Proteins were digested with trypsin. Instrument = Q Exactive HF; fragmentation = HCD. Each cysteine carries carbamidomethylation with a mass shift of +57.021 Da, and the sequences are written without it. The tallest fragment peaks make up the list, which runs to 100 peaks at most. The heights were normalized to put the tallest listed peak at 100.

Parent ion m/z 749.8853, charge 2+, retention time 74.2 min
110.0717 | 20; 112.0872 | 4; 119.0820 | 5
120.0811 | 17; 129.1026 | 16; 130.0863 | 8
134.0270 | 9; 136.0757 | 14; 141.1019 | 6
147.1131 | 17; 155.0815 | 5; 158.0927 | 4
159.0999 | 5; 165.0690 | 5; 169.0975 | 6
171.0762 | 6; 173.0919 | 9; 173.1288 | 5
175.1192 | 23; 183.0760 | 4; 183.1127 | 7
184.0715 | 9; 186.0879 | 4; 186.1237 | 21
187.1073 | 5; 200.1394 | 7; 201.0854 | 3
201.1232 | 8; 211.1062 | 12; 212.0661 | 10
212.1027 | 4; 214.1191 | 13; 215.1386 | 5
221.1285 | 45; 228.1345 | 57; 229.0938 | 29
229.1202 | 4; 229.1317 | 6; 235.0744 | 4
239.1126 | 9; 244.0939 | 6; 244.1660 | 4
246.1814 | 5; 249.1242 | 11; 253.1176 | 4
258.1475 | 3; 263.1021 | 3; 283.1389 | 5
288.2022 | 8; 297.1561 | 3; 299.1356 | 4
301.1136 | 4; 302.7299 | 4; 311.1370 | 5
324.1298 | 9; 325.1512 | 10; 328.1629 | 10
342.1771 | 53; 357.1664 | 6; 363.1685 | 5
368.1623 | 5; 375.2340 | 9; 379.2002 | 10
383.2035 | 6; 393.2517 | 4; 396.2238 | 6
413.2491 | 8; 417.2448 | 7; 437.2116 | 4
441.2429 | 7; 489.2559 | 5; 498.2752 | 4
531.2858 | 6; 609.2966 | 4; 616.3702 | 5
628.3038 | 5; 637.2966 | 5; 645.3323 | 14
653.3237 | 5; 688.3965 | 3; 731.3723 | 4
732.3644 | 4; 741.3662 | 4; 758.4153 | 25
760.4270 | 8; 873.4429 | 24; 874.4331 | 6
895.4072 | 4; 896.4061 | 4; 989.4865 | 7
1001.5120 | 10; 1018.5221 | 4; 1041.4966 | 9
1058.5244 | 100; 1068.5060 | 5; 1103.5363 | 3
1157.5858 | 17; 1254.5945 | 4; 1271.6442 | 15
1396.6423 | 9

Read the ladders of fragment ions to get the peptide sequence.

Neutral mass 1497.756 Da (precursor m/z 749.8853, 2+).

y fragments, read from the C-terminus, starting with one water and one proton (19.018):
y ion 417.2448: +398.2270 = an open gap
y ion 531.2858: +114.0410 = N
y ion 645.3323: +114.0465 = N
y ion 758.4153: +113.0830 = L/I
y ion 873.4429: +115.0276 = D
y ion 1001.5120: +128.0691 = Q
y ion 1058.5244: +57.0124 = G
y ion 1157.5858: +99.0614 = V
y ion 1271.6442: +114.0584 = N
Spacing between the final y ion and MH+: 227.12 = possibly A + R, or L/I + N, or Q + V (order not shown)

b ladder from the N-terminus, baseline proton = 1.007:
b2 228.1345: +227.1272 = possibly A + R, or L/I + N, or Q + V (order not shown)
b3 342.1771: +114.0426 = N
b4 441.2429: +99.0658 = V
b5 498.2752: +57.0323 = G
b7 741.3662: +243.0910 = possibly D + Q, or E + N, or G + W (order not shown)

These singly charged ions give only part of the sequence: [227.1272 Da]NVGQDLNN[398.2270 Da]. I and L are not distinguished.

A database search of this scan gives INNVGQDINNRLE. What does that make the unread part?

227.1272: IN, 227.127 by calculation
398.2270: RLE, 398.228 by calculation
Its calculated mass is 1497.754 Da, and the precursor gives 1497.756.

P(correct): 99%
What each peak is:
* 1058.5244 = y9
* 228.1345 = b2
* 342.1771 = b3
* 758.4153 = y6
* 873.4429 = y7
* 1157.5858 = y10
* 1271.6442 = y11
* 645.3323 = y5
* 211.1062 = b2-17
* 328.1629 = internal-NNV
* 1001.5120 = y8
* 325.1512 = b3-17
* 1041.4966 = y9-17
* 413.2491 = a4
* 417.2448 = y3
* 441.2429 = b4
* 200.1394 = a2
* 531.2858 = y4
* 628.3038 = y5-17
* 301.1136 = internal-GQD
* 609.2966 = b6-17
* 1254.5945 = y11-17
* 741.3662 = b7
* 498.2752 = b5
* 112.0872 = imm. R-17